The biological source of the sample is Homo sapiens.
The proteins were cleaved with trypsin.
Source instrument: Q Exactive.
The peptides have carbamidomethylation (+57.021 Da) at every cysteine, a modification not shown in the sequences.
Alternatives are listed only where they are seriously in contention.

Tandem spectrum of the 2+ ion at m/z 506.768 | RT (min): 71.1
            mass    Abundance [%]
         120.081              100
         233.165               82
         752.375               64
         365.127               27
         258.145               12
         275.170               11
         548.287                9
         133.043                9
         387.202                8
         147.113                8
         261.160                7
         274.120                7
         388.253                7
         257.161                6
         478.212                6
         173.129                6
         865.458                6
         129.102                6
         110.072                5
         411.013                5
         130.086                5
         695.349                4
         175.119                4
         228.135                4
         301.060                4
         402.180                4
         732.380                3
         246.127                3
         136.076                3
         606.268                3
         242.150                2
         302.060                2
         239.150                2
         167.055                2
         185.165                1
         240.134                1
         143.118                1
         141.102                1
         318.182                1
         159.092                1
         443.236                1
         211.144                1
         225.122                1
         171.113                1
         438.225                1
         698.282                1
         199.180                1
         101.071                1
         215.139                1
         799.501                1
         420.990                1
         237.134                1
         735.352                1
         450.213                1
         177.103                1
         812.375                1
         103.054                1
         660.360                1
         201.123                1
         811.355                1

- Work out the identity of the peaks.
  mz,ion
101.071,imm Q
120.081,imm F
129.102,y1-H2O
130.086,y1-NH3
133.043,imm C(cam)
143.118,int. IG-CO
147.113,y1
171.113,int. IG
233.165,a2
242.150,int. IQ
246.127,int. CI-CO
257.161,y2-H2O
258.145,y2-NH3
261.160,b2
274.120,int. CI
275.170,y2
318.182,b3
365.127,int. GFC
388.253,y3
402.180,int. CIQ
478.212,int. IGFC
548.287,y4
695.349,y5
735.352,y6-NH3
752.375,y6
865.458,y7

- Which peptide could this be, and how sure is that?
  FIGFCIQK
P(correct): 99%
Also possible: none

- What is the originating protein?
  UDP-N-acetylhexosamine pyrophosphorylase (UAP1, Q16222), residues 264 to 271.

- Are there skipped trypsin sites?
  Count: 0.

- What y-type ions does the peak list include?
  y1, y2, y3, y4, y5, y6 and y7.

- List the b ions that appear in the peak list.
  b2 and b3.